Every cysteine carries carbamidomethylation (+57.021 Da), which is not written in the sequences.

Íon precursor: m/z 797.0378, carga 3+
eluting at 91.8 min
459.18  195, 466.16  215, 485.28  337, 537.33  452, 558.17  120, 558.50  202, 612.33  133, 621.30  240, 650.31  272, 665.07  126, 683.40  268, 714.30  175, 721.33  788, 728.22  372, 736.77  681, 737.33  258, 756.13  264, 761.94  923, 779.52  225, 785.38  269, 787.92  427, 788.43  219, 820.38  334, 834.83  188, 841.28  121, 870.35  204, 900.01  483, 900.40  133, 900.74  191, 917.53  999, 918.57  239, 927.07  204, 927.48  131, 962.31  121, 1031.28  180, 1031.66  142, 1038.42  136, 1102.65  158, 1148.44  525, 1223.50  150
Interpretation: GQELSDHYM(+15.99)APLNPVALACMR 99%
Modifications: oxidation on M9 | Formula: C101H161N29O32S3 | Calculated monoisotopic mass: 2388.1025 Da | Share of listed intensity explained: 55% | Cleavages seen: 9 of 20 | Precursor neutral mass: 2388.092 Da | Residues the ladder does not order: G1-Q2, L4-A10, P11-N13, C19-R21
Fragment ions:
y8²⁺	459.18
y3	466.16
y4	537.33
b6-H2O or y11-H2O²⁺	612.33
y11²⁺	621.30
y5	650.31
y6	721.33
b13²⁺	736.77
b14²⁺	785.38
y7	820.38
b15²⁺	834.83
b16²⁺	870.35
y8-NH3	900.40
y8	917.53
y8 iso1	918.57
b17²⁺	927.07
b18²⁺	962.31
y18²⁺	1038.42
y19²⁺	1102.65
b10	1148.44

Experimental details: Biological source: Prymnesium parvum. The sample: strain: 12B1; material: lyophilized cell pellet; extract: tryptic peptides (urea/SDS lysate). Protease used: trypsin. Instrument: Orbitrap Fusion; fragmentation: CID. Fragment m/z values are accurate only to about 0.5.